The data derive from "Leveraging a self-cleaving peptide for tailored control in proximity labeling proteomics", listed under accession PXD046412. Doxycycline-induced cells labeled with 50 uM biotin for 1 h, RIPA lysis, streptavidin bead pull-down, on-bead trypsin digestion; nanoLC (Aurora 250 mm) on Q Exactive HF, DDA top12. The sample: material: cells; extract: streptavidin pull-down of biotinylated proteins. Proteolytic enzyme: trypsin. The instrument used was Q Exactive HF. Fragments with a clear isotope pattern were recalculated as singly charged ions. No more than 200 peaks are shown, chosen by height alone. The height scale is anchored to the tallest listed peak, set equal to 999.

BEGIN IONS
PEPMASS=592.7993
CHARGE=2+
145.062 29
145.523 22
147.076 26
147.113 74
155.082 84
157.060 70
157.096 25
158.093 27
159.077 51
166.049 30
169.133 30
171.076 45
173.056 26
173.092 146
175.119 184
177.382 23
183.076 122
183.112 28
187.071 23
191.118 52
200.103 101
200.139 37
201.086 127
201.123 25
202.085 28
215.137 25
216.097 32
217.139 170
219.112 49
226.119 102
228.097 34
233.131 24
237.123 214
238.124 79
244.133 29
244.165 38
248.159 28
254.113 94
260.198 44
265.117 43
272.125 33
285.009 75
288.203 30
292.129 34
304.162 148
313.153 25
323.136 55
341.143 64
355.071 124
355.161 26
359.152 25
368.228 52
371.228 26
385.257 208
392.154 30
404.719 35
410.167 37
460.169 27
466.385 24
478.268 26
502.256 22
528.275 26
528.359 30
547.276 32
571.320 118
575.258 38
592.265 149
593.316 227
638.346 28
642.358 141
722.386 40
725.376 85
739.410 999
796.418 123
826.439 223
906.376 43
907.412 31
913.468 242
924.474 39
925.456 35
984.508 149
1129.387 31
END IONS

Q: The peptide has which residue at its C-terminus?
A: It is arginine (R).

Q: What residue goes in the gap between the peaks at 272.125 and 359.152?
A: Between the peaks lies a gap of 87.027, matching serine (S), for which the residue mass is 87.032.

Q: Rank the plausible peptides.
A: EAASSPAGEPLR
Estimated confidence: near certain
Also possible: none close

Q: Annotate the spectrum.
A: y1 +R (175.119), y2 +L (288.203), y3 +P (385.257), y5 +GE (571.320), y6 +A (642.358), y7 +P (739.410), y8 +S (826.439), y9 +S (913.468), y10 +A (984.508), y11^2+ +A (528.275), b2 +EA (201.086), b3 +A (272.125), b4 +S (359.152), y1-17 (158.093), y3-17 (368.228), y7-17 (722.386), y8-18^2+ (404.719), b2-18 (183.076), b3-18 (254.113), b4-18 (341.143), a2 (173.092), a3 (244.133), AS internal (159.077), GE internal (187.071), PAG internal (226.119), SPAG internal (313.153), PAGE internal (355.161)

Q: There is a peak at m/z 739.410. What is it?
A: At m/z 739.410 the ion is y7, which denotes the last 7 residues (PAGEPLR), charge 1+.

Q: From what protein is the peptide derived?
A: NAD-dependent protein deacetylase sirtuin-1 (SIRT1, Q96EB6), residues 23 to 34.

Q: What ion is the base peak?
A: m/z 739.410 is y7: the last 7 residues (PAGEPLR), charge 1+.

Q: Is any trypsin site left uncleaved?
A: No, none.